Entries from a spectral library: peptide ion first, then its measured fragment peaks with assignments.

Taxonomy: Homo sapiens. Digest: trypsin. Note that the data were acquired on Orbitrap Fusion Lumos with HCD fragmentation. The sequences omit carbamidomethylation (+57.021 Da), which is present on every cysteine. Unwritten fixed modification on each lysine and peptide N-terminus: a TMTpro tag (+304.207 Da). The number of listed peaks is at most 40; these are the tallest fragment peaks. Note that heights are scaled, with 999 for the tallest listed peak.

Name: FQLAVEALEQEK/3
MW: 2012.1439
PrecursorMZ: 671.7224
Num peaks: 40
120.080 349 Imm-F
136.075 270
159.091 146
211.143 161
263.102 188
347.215 164
358.212 156
366.198 157
366.699 206
382.734 309
418.297 323
420.240 206
432.268 265
445.733 173
446.235 219
451.319 741 y1
489.335 261
496.789 189
533.324 249
558.356 999
580.362 184 y2
620.356 192
621.359 201
643.445 222
693.424 176 b3
708.420 212 y3
749.399 269
750.401 399
764.461 455 b4
781.440 416 y11++
821.438 236
837.461 211 y4
889.457 317
890.460 712
891.462 786
908.471 320
909.472 377
944.503 199
990.530 160
1063.608 173 b7
Confidence: 0.99

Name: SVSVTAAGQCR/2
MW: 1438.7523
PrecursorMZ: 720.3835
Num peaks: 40
175.119 72 y1
230.170 143
305.214 86 intact tag
318.123 104 y2-NH3
392.246 145 b1
416.248 55
451.320 116
463.320 54 a2
491.315 84 b2
522.357 73
578.346 86 b3
619.372 49
677.415 96 b4
688.407 310
710.923 101
711.378 97 p-H2O++
711.425 556
763.352 91 y7
778.462 105 b5
849.500 66 b6
920.536 93 b7
949.450 210 y9
1048.519 136 y10
1105.614 62 b9
1135.551 115
1210.594 127
1219.685 64
1220.690 64
1260.705 53
1265.616 50
1265.723 69
1266.615 58
1266.724 100
1267.616 88
1278.623 482
1279.622 675
1282.633 491
1283.637 651
1284.641 999
1284.747 52
Confidence: 0.99

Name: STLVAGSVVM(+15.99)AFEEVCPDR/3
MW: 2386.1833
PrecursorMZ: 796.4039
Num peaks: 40
120.080 314 Imm-F
136.075 379
175.118 499 y1
230.170 293
305.214 320 intact tag
387.198 487 y3
388.745 312
417.256 305
418.298 339
451.319 996
451.766 350
501.301 402
516.313 299
547.228 517 y4
565.362 999
579.378 397
598.388 313
606.378 689 b3
633.353 277
705.446 665 b4
732.425 562
775.339 282 y6
776.482 372 b5
840.404 274
860.478 407
902.525 569 b7-H2O
904.381 403 y7
920.536 387 b7
1023.541 427
1051.449 582 y8
1102.499 453
1122.486 510 y9
1205.523 374 y10-CH4SO
1269.519 286 y10
1304.593 296 y11-CH4SO
1431.805 312
1434.814 283
1435.816 350
1436.821 466
1626.820 355
Confidence: 0.99

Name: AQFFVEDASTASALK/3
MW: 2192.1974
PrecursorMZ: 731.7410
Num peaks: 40
120.080 655 Imm-F
175.118 167
344.145 158 int. VED
389.724 180
399.727 466
449.261 553
451.319 999 y1
461.304 241
472.247 232
488.319 181
504.309 218 b2
513.782 145
548.335 190
559.355 202
564.403 820 y2
571.295 139
631.373 282
635.440 269 y3
649.383 580
651.378 619 b3
660.403 458
689.048 189
722.472 456 y4
789.446 551
793.510 167 y5
796.451 492
798.446 941 b4
897.514 465 b5
902.529 380
903.453 161
943.487 172
985.566 264
1026.558 150 b6
1049.564 156
1050.567 161
1088.509 143
1141.583 165 b7
1185.645 148
1186.649 173
1212.621 142 b8
Confidence: 0.99

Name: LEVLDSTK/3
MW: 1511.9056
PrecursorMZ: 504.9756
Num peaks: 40
120.081 156
187.144 68
205.097 77
229.118 94 int. EV
230.170 45
267.682 55 y2-H2O++
276.687 56 y2++
288.134 63
302.192 71
305.214 69 intact tag
306.144 88
371.214 57
373.223 56
392.246 61
418.298 155 b1
434.256 272 y5++
447.261 53
451.319 676 y1
495.770 63
526.273 172
547.340 680 b2
552.367 237 y2
564.403 46
590.270 355
603.378 128
604.362 71
618.414 77 a3
639.356 66
639.398 203 y3
646.408 999 b3
703.354 84
703.430 52
718.404 69
736.415 92 y4-H2O
754.425 209 y4
759.492 159 b4
797.425 52
861.422 58
874.519 142 b5
943.539 50 b6-H2O
Confidence: 0.99